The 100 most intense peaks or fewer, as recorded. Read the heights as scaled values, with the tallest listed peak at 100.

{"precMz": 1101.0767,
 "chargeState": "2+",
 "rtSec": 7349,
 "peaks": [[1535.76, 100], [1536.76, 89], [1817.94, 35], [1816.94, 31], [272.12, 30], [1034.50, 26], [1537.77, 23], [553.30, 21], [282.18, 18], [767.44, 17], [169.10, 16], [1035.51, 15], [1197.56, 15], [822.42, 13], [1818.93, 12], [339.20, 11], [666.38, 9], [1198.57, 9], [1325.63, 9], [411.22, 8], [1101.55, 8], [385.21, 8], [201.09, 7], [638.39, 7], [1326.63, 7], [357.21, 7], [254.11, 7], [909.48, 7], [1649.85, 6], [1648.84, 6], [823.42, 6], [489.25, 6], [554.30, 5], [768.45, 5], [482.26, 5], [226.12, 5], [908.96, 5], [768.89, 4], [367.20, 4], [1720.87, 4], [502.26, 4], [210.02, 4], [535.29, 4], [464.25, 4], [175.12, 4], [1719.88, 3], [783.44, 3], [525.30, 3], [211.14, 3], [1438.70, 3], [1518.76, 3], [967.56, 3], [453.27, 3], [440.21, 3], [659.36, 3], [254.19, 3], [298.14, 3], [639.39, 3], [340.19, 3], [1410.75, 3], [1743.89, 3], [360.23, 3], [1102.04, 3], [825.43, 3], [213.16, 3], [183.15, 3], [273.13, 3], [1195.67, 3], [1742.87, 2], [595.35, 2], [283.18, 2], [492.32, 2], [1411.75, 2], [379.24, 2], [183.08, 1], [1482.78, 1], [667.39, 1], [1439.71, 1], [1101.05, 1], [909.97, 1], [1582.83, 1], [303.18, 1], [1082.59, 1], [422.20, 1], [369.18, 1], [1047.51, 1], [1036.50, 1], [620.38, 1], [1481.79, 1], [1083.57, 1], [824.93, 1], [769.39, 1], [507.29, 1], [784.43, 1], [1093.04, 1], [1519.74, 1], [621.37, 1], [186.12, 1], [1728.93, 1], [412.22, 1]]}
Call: EAALPALPIQYPDYAVWQR [0.99]
Mods: none; Intensity explained: 81%; Backbone bonds with an ion: 15 of 18; Protein's organism: Pseudomonas aeruginosa; Residues the ladder does not order: E1-A2, P12-D13, A15-V16
Assignments:
169.10	int(PA)
175.12	y1+
183.08	b2-H2O+
183.15	int(LP-CO)
201.09	b2+
211.14	int(LP)
254.11	b3-H2O+
272.12	b3+
273.13	b3+ 13C
282.18	int(ALP)
283.18	int(ALP) 13C
303.18	y2+
339.20	int(PIQ)
357.21	a4+
367.20	b4-H2O+
385.21	b4+
464.25	b5-H2O+
482.26	b5+
489.25	y3+
492.32	int(PALPI)
502.26	int(PIQY)
525.30	a6+
535.29	b6-H2O+
553.30	b6+
554.30	b6+ 13C
620.38	int(PALPIQ)
638.39	a7+
639.39	a7+ 13C
659.36	y5+
666.38	b7+
822.42	y6+
823.42	y6+ 13C
824.93	y13++
908.96	y15++
1034.50	y8+
1035.51	y8+ 13C
1036.50	y8+ 13C2
1197.56	y9+
1198.57	y9+ 13C
1325.63	y10+
1326.63	y10+ 13C
1438.70	y11+
1439.71	y11+ 13C
1535.76	y12+
1536.76	y12+ 13C
1537.77	y12+ 13C2
1648.84	y13+
1649.85	y13+ 13C
1719.88	y14+
1816.94	y15+
1817.94	y15+ 13C
1818.93	y15+ 13C2

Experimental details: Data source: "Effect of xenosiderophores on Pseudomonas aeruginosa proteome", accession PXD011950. The sample is from Pseudomonas aeruginosa PAO1. Sample conditions: strain: PAO1; material: cell lysate; medium: iron-starvation medium. enzyme=trypsin. MS/MS acquired on Q Exactive.